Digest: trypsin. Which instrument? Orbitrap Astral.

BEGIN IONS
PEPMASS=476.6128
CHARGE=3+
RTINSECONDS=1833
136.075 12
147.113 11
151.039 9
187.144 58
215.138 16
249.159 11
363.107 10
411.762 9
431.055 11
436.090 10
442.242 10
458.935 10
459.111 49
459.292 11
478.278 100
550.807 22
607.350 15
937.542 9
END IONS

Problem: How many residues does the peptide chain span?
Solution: The peptide has 13 residues.

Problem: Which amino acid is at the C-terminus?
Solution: Lysine (K)

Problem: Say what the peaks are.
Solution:
136.075 immonium Y
147.113 y(1)
187.144 a(2)
215.138 b(2)
411.762 y(8)^2
459.292 y(5)
550.807 y(10)^2
607.350 y(11)^2
937.542 y(9)

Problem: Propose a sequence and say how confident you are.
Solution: TLLYDLHLALGAK (99%)

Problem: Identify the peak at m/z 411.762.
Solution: Identity of m/z 411.762: y(8)^2 - the last 8 residues (LHLALGAK), charge 2+.